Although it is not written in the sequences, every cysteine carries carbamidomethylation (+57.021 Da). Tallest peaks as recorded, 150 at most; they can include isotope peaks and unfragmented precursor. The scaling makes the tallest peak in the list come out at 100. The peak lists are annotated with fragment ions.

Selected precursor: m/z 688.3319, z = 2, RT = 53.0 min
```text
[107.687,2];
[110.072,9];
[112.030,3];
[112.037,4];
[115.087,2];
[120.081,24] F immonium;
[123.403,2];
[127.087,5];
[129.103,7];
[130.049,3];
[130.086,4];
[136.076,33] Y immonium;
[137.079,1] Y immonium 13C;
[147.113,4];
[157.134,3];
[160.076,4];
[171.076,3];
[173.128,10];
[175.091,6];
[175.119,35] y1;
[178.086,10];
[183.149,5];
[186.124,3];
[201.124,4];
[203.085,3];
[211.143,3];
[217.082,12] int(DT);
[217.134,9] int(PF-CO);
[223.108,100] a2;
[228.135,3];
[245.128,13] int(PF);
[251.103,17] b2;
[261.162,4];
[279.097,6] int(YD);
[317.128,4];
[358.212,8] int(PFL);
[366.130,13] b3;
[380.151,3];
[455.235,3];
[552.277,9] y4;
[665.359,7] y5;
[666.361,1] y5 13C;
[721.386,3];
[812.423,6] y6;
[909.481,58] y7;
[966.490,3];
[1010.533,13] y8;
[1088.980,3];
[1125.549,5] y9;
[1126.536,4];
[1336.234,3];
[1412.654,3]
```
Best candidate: SYDTPFLYVDR
Assignment confidence: secure
Modified residues: none
Monoisotopic mass: 1374.6456 Da
Mass error: +2.7 ppm
Matched intensity: 73%
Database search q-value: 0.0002

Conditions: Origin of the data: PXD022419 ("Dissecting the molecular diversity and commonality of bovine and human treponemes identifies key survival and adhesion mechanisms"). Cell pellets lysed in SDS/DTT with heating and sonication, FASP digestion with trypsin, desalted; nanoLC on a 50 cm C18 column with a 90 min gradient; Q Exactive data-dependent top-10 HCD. Sample conditions: organism: Treponema pedis; material: cell pellet. The proteins had been digested by trypsin. Which instrument? Q Exactive.